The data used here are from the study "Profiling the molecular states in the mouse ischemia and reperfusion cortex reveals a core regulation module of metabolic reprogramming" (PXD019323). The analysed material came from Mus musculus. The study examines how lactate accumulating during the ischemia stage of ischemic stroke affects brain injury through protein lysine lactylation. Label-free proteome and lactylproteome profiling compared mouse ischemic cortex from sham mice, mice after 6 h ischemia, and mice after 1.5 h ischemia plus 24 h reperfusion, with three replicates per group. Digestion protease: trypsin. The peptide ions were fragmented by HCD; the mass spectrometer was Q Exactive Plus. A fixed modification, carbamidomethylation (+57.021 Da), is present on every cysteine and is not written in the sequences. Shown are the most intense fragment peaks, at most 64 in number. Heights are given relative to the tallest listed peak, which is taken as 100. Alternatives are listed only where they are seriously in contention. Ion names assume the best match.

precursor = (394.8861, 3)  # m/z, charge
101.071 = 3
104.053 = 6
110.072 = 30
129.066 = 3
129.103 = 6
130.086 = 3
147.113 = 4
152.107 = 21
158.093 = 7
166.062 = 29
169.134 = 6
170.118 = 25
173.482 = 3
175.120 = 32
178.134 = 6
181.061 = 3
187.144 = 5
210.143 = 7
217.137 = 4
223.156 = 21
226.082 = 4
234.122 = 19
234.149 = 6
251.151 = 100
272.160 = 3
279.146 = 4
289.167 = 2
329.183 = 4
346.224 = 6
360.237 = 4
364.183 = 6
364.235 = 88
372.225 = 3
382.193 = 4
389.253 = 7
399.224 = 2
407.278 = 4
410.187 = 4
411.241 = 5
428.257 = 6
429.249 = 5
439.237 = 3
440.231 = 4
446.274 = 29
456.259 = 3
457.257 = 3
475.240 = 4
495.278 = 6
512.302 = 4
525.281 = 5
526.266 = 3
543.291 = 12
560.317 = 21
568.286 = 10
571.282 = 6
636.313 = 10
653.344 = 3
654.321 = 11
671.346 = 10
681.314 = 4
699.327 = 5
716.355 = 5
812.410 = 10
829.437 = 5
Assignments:
175.120  y1 +R
389.253  y2 +K(hib)
446.274  y3 +G
560.317  y4 +N
251.151  b2 +IH
364.235  b3 +L
495.278  b4 +M
158.093  y1-17
372.225  y2-17
429.249  y3-17
543.291  y4-17
671.346  y5-17
346.224  b3-18
223.156  a2
272.160  internal GK(hib)
382.193  internal HLM
101.071  imm Q
104.053  imm M
110.072  imm H
Proposed peptides:
1. IHLMQNGK(hib)R (strong, 90%)
Modified residues: hydroxyisobutyrylation on K8 | Elemental formula: C50H87N17O14S | Share of listed intensity explained: 57% | Backbone bonds with an ion: 7 of 8 | Order not shown by the fragments: I1-H2